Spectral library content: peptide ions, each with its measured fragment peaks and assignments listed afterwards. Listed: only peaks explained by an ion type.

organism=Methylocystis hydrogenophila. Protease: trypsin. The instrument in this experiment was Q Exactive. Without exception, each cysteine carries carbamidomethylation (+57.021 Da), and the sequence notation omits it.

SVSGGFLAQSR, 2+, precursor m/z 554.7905
(84.045;2) (imm(Q-NH3))
(86.097;14) (imm(L/I))
(101.071;1) (imm(Q))
(117.066;1) (internal SG-CO)
(120.081;8) (imm(F))
(145.061;3) (internal SG)
(159.113;100) (a2)
(175.119;6) (y1)
(187.108;34) (b2)
(202.082;4) (internal SGG)
(262.151;5) (y2)
(274.140;4) (b3)
(287.669;1) (y5^2)
(313.151;3) (b4-H2O)
(349.150;4) (internal SGGF)
(370.171;3) (b5-H2O)
(390.210;6) (y3)
(444.224;2) (y4-NH3)
(461.247;22) (y4)
(517.243;1) (b6-H2O)
(545.784;2) (precursor-H2O^2)
(574.331;21) (y5)
(721.400;8) (y6)
(778.421;11) (y7)
(835.442;17) (y8)
(904.463;2) (y9-H2O)
(922.474;73) (y9)
Chance of being right: 0.99

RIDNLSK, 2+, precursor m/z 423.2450
(60.045;17) (imm(S))
(84.081;39) (imm(K-NH3))
(86.097;100) (imm(L/I))
(87.056;10) (imm(N))
(88.040;5) (imm(D))
(101.108;3) (imm(K))
(112.087;6) (imm(R-NH3))
(129.102;58) (y1-H2O)
(130.087;23) (y1-NH3)
(147.113;36) (y1)
(216.134;7) (y2-H2O)
(234.145;21) (y2)
(242.198;6) (a2)
(270.192;6) (b2)
(385.218;21) (b3)
(414.240;8) (precursor-H2O^2)
(414.735;6) (precursor-NH3^2)
(461.276;5) (y4)
(499.263;23) (b4)
(584.352;9) (a5)
(612.346;18) (b5)
(671.383;3) (a6)
(699.376;7) (b6)
Chance of being right: 0.99

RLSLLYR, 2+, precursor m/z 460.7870
(86.097;100) (imm(L/I))
(112.087;10) (imm(R-NH3))
(136.076;19) (imm(Y))
(157.108;6) (y1-H2O)
(158.092;11) (y1-NH3)
(175.119;39) (y1)
(199.180;20) (internal LL-CO)
(201.123;4) (internal LS)
(227.175;5) (internal LL)
(321.156;8) (y2-NH3)
(338.180;3) (y2)
(451.780;6) (precursor-H2O^2)
(452.275;53) (precursor-NH3^2)
(470.311;4) (b4)
(555.395;4) (a5)
(566.369;4) (b5-NH3)
(583.393;17) (b5)
(651.384;8) (y5)
(718.463;7) (a6)
(746.457;9) (b6)
(764.466;10) (y6)
Chance of being right: 0.95

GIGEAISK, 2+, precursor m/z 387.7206
(84.081;1) (imm(K-NH3))
(86.097;22) (imm(L/I))
(129.102;3) (y1-H2O)
(130.086;1) (y1-NH3)
(143.118;100) (a2)
(147.113;3) (y1)
(159.077;1) (internal GE-CO)
(171.113;13) (b2)
(187.071;3) (internal GE)
(216.134;3) (y2-H2O)
(228.134;1) (b3)
(234.145;14) (y2)
(258.108;12) (internal GEA)
(347.229;3) (y3)
(371.192;3) (internal IGEA)
(378.716;3) (precursor-H2O^2)
(418.265;7) (y4)
(547.308;2) (y5)
(586.320;2) (y6-H2O)
(604.330;38) (y6)
Chance of being right: 0.99

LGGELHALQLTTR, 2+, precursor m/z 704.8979
(101.071;6) (imm(Q))
(110.072;20) (imm(H))
(143.118;8) (a2)
(159.077;3) (internal GE-CO)
(171.113;11) (b2)
(175.119;20) (y1)
(187.071;7) (internal GE)
(209.104;7) (internal HA)
(228.134;11) (b3)
(243.134;5) (internal EL)
(244.093;13) (internal GGE)
(251.150;8) (internal LH)
(276.166;6) (y2)
(300.155;7) (internal GEL)
(322.187;5) (internal LHA)
(329.182;14) (a4)
(339.166;5) (b4-H2O)
(357.177;38) (b4)
(377.215;14) (y3)
(470.271;62) (y8^2)
(490.298;14) (y4)
(526.815;19) (y9^2)
(579.326;22) (a6)
(591.340;3) (y10^2)
(607.320;32) (b6)
(618.357;27) (y5)
(619.846;18) (y11^2)
(648.357;35) (y12^2)
(650.364;8) (a7)
(678.356;23) (b7)
(695.895;16) (precursor-H2O^2)
(731.441;51) (y6)
(763.447;3) (a8)
(791.444;10) (b8)
(802.478;100) (y7)
(919.501;7) (b9)
(939.537;79) (y8)
(1032.583;5) (b10)
(1052.619;15) (y9)
Chance of being right: 0.99